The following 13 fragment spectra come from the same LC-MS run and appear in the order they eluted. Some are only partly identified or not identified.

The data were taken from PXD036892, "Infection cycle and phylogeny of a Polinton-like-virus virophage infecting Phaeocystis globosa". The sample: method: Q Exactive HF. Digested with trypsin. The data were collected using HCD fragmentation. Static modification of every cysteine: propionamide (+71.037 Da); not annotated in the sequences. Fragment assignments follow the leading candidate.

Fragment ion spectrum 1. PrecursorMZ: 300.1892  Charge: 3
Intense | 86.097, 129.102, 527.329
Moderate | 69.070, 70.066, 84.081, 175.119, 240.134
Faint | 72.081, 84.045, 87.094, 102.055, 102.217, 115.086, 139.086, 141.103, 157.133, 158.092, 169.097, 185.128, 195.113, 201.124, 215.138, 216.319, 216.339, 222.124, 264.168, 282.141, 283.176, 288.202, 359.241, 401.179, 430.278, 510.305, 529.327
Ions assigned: immonium P = 70.066, immonium E-H2O = 84.045, immonium K-NH3 = 84.081, immonium L/I = 86.097, immonium E = 102.055, internal-PA-CO = 141.103, internal-AL-CO = 157.133, y1-NH3+ = 158.092, internal-PA = 169.097, y1+ = 175.119, internal-AL = 185.128, a2+ = 215.138, internal-PAA = 240.134, y5++ = 264.168, y2+ = 288.202, y3+ = 359.241, y4+ = 430.278, y5-NH3+ = 510.305, y5+ = 527.329
Best candidate: IEKPAALR isolated at M+1 (prob. 99%)
Intensity explained: 71%

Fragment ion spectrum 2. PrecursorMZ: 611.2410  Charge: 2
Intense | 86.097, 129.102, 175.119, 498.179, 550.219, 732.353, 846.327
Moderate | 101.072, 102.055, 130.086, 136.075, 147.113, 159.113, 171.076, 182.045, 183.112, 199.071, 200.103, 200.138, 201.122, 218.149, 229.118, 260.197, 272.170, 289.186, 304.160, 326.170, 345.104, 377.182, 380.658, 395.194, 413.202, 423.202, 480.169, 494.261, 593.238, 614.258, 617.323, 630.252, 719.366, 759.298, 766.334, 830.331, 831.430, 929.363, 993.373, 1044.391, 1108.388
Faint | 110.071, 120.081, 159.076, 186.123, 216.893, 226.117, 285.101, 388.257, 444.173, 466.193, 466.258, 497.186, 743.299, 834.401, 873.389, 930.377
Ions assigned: immonium L/I = 86.097, immonium E = 102.055, immonium Y = 136.075, y1+ = 175.119, a2+ = 201.122, b2+ = 229.118, y2+ = 304.160, y7++ = 497.186, y4+ = 630.252, y5+ = 759.298, y6+ = 846.327, y7-CH4SO+ = 929.363, y7+ = 993.373, y8-CH4SO+ = 1044.391, y8+ = 1108.388
Best candidate: LDM(+15.99)SEYM(+31.99)ER (prob. 90%)
Intensity explained: 35%

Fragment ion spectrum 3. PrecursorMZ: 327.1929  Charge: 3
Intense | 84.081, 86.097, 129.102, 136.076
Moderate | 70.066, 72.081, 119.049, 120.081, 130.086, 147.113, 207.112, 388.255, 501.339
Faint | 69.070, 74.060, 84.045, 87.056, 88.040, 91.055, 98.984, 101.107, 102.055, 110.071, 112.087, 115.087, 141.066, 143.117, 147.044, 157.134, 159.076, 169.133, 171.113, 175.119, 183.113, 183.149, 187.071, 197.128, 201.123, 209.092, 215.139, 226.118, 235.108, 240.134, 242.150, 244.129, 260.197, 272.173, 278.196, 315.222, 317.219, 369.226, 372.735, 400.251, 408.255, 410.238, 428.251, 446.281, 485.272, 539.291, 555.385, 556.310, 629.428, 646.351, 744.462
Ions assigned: y1++ = 74.060, immonium K-NH3 = 84.081, immonium L/I = 86.097, immonium D = 88.040, immonium K = 101.107, y1-H2O+ = 129.102, y1-NH3+ = 130.086, immonium Y = 136.076, internal-GL-CO = 143.117, y1+ = 147.113, internal-AD-CO = 159.076, internal-GL = 171.113, internal-AD = 187.071, a2+ = 207.112, b2+ = 235.108, internal-LAG = 242.150, internal-DK = 244.129, y2+ = 260.197, y6++ = 315.222, y3+ = 317.219, y7++ = 372.735, y4+ = 388.255, y8++ = 408.255, internal-ADKL = 428.251, y5+ = 501.339, y6+ = 629.428, y7+ = 744.462
Best candidate: YADKLAGLK isolated at M+1 (prob. 99%)
Intensity explained: 70%

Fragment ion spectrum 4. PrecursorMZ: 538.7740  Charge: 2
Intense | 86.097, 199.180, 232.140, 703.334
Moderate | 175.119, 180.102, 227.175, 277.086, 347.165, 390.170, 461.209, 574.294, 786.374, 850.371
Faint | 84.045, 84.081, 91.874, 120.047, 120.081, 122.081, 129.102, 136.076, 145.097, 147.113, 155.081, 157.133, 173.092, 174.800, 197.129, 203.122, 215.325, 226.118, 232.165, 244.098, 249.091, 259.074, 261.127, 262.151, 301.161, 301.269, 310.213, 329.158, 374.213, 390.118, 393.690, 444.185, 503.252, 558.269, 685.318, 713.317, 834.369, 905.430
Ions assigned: immonium E-H2O = 84.045, immonium L/I = 86.097, y1+ = 175.119, a2+ = 199.180, b2+ = 227.175, y2+ = 232.140, internal-M(+15.99)E-CO = 249.091, internal-M(+15.99)E-H2O = 259.074, internal-LM(+15.99) = 261.127, internal-M(+15.99)E = 277.086, b3-CH4SO+ = 310.213, y3-H2O+ = 329.158, y3+ = 347.165, b3+ = 374.213, internal-LM(+15.99)E = 390.170, y4-NH3+ = 444.185, y4+ = 461.209, b4+ = 503.252, y5+ = 574.294, y6+ = 703.334, y7-CH4SO+ = 786.374, y7+ = 850.371
Best candidate: LLM(+15.99)EINN(+0.98)GR (prob. 99%)
Intensity explained: 80%

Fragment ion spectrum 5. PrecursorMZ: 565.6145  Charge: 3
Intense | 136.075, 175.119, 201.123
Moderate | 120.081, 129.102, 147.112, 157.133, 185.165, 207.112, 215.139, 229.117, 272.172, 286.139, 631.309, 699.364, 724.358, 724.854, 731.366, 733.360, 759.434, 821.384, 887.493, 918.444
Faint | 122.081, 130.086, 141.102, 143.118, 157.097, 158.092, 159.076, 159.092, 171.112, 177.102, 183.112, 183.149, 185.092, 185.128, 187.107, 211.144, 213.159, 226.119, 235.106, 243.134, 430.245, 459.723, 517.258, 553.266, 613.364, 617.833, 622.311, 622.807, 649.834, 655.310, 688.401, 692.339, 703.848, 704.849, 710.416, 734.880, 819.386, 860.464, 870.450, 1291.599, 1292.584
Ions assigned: immonium F = 120.081, internal-LG-CO = 143.118, y1-NH3+ = 158.092, internal-SA = 159.076, internal-LG = 171.112, y1+ = 175.119, internal-SV = 187.107, a2+ = 201.123, internal-FS-CO = 207.112, b2+ = 229.117, internal-FS = 235.106, b3+ = 286.139, y7++ = 430.245, y11-H2O++ = 622.311, y11-NH3++ = 622.807, y11++ = 631.309, y12++ = 704.849, y13-H2O++ = 724.358, y13-H2O++ 13C = 724.854, y13++ = 733.360
Best candidate: DLGFSAEDRGESVRR isolated at M+1 (prob. 85%); else other (prob. 15%)
Intensity explained: 49%

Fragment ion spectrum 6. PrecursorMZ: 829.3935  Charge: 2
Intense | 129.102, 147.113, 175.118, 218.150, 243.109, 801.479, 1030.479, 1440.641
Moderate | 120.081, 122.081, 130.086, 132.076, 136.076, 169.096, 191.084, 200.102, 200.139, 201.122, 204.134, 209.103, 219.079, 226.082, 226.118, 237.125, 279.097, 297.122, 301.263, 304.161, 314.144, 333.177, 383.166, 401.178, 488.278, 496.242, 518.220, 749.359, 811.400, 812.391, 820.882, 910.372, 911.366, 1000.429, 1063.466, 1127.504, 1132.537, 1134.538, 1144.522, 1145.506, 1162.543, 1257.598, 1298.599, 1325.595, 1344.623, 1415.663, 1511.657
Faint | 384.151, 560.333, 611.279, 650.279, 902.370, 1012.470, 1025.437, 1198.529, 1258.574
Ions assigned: none made
Best candidate: none found

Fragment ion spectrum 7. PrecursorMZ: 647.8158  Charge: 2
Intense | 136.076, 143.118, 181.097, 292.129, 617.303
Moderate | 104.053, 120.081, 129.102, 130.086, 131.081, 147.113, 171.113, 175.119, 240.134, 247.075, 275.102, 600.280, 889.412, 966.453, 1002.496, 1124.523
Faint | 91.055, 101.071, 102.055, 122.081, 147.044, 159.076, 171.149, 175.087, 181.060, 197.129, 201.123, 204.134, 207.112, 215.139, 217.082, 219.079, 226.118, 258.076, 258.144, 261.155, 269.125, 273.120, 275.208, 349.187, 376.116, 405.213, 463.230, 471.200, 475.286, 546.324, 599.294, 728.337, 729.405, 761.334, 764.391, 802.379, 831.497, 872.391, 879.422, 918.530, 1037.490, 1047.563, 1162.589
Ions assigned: a1+ = 101.071, y1-H2O+ = 129.102, y1-NH3+ = 130.086, y1+ = 147.113, y2+ = 261.155, y5+ = 546.324, y6+ = 764.391, y7+ = 879.422, y8+ = 966.453
Best candidate: QSLSDW(+31.99)LTANK (prob. 40%); else other (prob. 60%)

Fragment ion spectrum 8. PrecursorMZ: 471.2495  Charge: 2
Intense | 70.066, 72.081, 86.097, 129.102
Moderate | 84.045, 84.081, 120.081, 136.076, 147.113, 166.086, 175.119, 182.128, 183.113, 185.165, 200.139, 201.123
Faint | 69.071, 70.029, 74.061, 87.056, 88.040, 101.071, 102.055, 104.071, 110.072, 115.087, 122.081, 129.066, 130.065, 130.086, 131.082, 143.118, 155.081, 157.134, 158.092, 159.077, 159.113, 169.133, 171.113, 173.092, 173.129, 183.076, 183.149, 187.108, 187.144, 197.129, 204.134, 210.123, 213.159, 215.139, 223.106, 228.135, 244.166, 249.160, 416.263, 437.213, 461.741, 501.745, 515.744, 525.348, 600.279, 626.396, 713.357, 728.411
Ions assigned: immonium V = 72.081, immonium Q-NH3 = 84.045, immonium L/I = 86.097, immonium D = 88.040, a1+ = 101.071, immonium F = 120.081, immonium Y = 136.076, y1-NH3+ = 158.092, y1+ = 175.119, internal-VL-CO = 185.165, a2+ = 200.139, b2-H2O+ = 210.123, internal-VL = 213.159, b2+ = 228.135, y3+ = 437.213, prec-H2O++ = 461.741, y4+ = 600.279, y5+ = 713.357
Best candidate: QVLYFDR isolated at M+1 (prob. 45%); else other (prob. 55%)

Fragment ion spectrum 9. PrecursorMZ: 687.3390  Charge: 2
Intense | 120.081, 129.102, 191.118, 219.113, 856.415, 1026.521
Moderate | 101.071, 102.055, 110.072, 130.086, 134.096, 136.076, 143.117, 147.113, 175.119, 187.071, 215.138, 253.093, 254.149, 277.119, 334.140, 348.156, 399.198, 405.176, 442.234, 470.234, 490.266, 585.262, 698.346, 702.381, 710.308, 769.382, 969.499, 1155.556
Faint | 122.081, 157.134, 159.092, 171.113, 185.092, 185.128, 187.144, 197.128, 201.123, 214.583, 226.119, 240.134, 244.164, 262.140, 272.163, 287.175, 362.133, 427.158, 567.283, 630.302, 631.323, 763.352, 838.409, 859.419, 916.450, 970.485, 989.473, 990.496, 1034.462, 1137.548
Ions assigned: immonium E = 102.055, immonium H = 110.072, immonium F = 120.081, y1-H2O+ = 129.102, y1-NH3+ = 130.086, internal-GI-CO = 143.117, y1+ = 147.113, internal-AI-CO = 157.134, internal-GI = 171.113, internal-AI = 185.128, internal-EG = 187.071, a2+ = 191.118, internal-IS = 201.123, b2+ = 219.113, internal-HD = 253.093, internal-ISA-H2O = 254.149, y2+ = 262.140, internal-ISA = 272.163, internal-FE = 277.119, internal-FEG = 334.140, b3+ = 348.156, y3+ = 399.198, b4+ = 405.176, y4+ = 470.234, y5+ = 585.262, y6+ = 698.346, y7+ = 769.382, y8-H2O+ = 838.409, y8+ = 856.415, y9+ = 969.499, y10+ = 1026.521, y11-H2O+ = 1137.548, y11+ = 1155.556
Best candidate: AFEGISAIDAHDK (prob. 99%)
Intensity explained: 75%
Cleavage: one end was not made by the enzyme

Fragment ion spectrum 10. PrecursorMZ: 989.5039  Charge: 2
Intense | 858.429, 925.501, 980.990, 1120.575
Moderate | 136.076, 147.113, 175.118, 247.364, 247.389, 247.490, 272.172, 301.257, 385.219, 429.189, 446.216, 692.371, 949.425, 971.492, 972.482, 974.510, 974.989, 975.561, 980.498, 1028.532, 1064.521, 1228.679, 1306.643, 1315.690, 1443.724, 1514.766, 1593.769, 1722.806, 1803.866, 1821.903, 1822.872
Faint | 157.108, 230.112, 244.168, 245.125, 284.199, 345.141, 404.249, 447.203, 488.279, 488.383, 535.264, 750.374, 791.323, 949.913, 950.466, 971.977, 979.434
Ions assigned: y1-H2O+ = 157.108, y1+ = 175.118, y2-NH3+ = 245.125, b3+ = 385.219, y3-H2O+ = 446.216, y3-NH3+ = 447.203, y4+ = 535.264, b8+ = 858.429, y8+ = 950.466, prec-H2O++ = 980.498, prec-NH3++ = 980.990, b10+ = 1028.532, y10+ = 1120.575, y12+ = 1306.643, b13+ = 1315.690, b14+ = 1443.724, b15+ = 1514.766, y15+ = 1593.769, y16+ = 1722.806, b17+ = 1803.866, y17+ = 1821.903
Best candidate: RVESSLGEGLSLSQAW(+15.99)SR (prob. 75%); else other (prob. 25%)

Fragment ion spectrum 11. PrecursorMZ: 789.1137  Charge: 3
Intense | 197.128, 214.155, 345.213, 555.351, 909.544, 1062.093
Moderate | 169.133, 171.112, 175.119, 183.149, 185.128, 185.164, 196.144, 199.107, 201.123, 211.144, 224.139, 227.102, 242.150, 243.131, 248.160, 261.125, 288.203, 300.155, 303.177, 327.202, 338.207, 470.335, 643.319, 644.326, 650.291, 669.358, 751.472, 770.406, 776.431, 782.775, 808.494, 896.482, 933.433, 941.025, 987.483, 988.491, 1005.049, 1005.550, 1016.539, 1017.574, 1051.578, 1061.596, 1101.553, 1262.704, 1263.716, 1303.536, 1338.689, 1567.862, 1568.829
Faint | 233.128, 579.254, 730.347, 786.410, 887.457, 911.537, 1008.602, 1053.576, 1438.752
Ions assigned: internal-PV-CO = 169.133, internal-PT-CO = 171.112, internal-PL-CO = 183.149, internal-PV = 197.128, internal-PT = 199.107, internal-VT = 201.123, internal-PL = 211.144, a2+ = 214.155, b2-H2O+ = 224.139, b2+ = 242.150, y2+ = 248.160, internal-LEG = 300.155, y3-H2O+ = 327.202, b3-NH3+ = 338.207, y3+ = 345.213, y5+ = 555.351, b12-H2O++ = 669.358, y7+ = 751.472, prec-NH3+++ = 782.775, y8+ = 808.494, b17-NH3++ = 896.482, y9+ = 909.544, y19++ = 1005.049, y19++ 13C = 1005.550, y10+ = 1008.602, b9-NH3+ = 1051.578, y20++ = 1061.596, y20++ 13C = 1062.093, b12-NH3+ = 1338.689
Best candidate: QIIESVRLEGTEVTGPVPLPTK isolated at M+2 (prob. 90%)
Intensity explained: 65%

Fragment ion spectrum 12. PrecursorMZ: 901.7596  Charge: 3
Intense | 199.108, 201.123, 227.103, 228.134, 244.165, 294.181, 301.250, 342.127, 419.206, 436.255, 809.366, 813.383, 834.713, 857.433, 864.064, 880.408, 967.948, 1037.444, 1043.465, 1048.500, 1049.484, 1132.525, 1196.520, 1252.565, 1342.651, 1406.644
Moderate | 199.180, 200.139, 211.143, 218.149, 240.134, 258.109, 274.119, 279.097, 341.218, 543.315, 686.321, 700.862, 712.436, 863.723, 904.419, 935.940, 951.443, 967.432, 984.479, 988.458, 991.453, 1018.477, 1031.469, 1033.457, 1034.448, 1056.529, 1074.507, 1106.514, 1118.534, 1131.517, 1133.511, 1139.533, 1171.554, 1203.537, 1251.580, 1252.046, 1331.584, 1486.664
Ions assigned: b2+ = 201.123, internal-ADA = 258.109, y2+ = 294.181, internal-PED = 342.127, y4+ = 436.255, y12++ = 686.321, y7+ = 809.366, y22+++ = 834.713, y23+++ = 863.723, y23+++ 13C = 864.064, y8+ = 880.408, y17++ = 967.432, y18++ = 1031.469, y9+ = 1043.465, y10+ = 1171.554, b22-NH3++ = 1196.520, y22++ = 1251.580, y13+ = 1486.664
Best candidate: LSPEDVQKM(+15.99)TADAEKYAEEDAAFK isolated at M+1 (prob. 90%)
Intensity explained: 38%

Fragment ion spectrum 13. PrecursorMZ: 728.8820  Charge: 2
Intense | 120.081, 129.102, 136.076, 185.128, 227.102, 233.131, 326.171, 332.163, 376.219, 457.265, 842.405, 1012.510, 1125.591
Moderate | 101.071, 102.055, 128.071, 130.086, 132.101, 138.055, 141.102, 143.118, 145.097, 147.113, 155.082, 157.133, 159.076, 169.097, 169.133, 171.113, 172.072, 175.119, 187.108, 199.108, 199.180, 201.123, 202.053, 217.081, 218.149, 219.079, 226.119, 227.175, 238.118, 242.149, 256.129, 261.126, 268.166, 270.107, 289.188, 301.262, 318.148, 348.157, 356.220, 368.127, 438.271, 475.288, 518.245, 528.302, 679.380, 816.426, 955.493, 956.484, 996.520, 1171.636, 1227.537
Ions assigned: immonium F = 120.081, y1-H2O+ = 129.102, y1-NH3+ = 130.086, internal-LG-CO = 143.118, y1+ = 147.113, a2+ = 157.133, internal-SA = 159.076, internal-VS-H2O = 169.097, internal-LG = 171.113, b2+ = 185.128, internal-VS = 187.108, y2-NH3+ = 201.123, y2+ = 218.149, internal-AM(+15.99) = 219.079, internal-M(+15.99)L-CO = 233.131, internal-M(+15.99)L = 261.126, b3-CH4SO+ = 268.166, y3+ = 289.188, internal-M(+15.99)LG = 318.148, b3+ = 332.163, internal-M(+31.99)GF = 368.127, y4+ = 376.219, b5-CH4SO+ = 438.271, y5+ = 475.288, y7+ = 679.380, y8+ = 842.405, y9+ = 955.493, y10+ = 1012.510, y11+ = 1125.591
Best candidate: LAM(+15.99)LGIM(+31.99)GFVSAAK (prob. 90%)
Intensity explained: 57%